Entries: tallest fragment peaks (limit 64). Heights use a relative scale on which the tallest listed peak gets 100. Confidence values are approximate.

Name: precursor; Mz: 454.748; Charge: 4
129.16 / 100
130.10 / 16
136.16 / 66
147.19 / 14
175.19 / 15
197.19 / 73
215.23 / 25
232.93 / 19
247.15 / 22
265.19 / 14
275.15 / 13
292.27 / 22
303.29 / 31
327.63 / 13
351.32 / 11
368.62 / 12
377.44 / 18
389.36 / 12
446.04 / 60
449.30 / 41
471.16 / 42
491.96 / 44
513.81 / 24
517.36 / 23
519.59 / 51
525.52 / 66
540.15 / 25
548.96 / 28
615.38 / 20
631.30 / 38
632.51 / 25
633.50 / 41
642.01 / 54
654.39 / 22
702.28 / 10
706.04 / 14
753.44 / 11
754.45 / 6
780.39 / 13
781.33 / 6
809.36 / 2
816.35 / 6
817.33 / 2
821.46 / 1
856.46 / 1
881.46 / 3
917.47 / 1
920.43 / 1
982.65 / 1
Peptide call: EIYKDANTQVHTLRK
Reliability: secure, 99%
Modifications: none
Monoisotopic mass: 1814.9639 Da
Bond coverage: 11 of 14
Protein: Formin-like protein 2 (Fmnl2, A2APV2)
Position in protein: 439-453
Species: Mus musculus
Observed mass: 1814.963 Da
Peak labels: 147.19: y1 | 303.29: y2 | 517.36: y4 | 654.39: y5 | 327.63: y5++ | 753.44: y6 | 377.44: y6++ | 881.46: y7 | 982.65: y8 | 491.96: y8++ | 548.96: y9++ | 642.01: y11++ | 706.04: y12++ | 471.16: y12+++ | 525.52: y13+++ | 129.16: y1-H2O | 631.30: b5-H2O | 702.28: b6-H2O | 816.35: b7-H2O | 215.23: a2 | 136.16: imm. Y | 754.45: y6 isotope | 817.33: b7-H2O isotope

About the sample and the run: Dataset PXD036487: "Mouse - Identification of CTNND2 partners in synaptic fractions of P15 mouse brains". Organism(s): Mus musculus. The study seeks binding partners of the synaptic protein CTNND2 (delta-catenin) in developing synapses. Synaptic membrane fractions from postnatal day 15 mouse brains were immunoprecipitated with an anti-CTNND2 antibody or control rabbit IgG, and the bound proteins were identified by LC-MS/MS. Sample details: strain: Swiss; material: brain synaptic membrane fraction; time: postnatal day 15. Protein digestion was performed with trypsin. The measurements used Orbitrap Fusion as the mass spectrometer and HCD for fragmentation. Fragments were measured at unit resolution, so match them within 0.5 m/z.